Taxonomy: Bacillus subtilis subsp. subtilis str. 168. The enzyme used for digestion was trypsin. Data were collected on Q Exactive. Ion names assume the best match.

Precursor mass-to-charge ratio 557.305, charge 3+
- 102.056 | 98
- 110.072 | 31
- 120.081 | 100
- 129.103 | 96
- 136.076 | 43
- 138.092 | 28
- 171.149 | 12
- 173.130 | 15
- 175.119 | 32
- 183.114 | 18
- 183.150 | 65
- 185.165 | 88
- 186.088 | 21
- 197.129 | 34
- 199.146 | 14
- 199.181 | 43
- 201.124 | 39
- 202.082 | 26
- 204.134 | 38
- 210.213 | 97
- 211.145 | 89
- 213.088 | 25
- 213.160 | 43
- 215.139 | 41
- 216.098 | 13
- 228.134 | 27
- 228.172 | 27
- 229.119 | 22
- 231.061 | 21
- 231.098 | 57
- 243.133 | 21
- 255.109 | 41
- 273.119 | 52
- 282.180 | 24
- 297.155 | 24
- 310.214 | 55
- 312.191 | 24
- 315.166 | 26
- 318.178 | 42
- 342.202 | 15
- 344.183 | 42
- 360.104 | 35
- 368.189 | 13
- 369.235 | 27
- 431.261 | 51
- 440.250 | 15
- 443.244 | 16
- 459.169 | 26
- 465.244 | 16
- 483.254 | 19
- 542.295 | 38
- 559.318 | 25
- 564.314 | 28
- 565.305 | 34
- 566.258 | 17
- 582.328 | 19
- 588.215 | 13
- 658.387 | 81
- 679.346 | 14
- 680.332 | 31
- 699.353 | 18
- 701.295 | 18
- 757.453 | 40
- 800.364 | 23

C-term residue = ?
Lysine, symbol K.

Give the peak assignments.
204.13 y2, 318.18 y3, 431.26 y4, 559.32 y5, 658.39 y6, 757.45 y7, 213.16 b2, 800.36 b7, 129.10 y1-H2O, 542.30 y5-NH3, 185.17 a2, 342.20 int VEI, 360.10 int DDE, 459.17 int VDDE, 102.06 E immonium

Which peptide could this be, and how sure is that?
LVDDEVEIVVQLNGK
Probability: 99%
Could also be: none in contention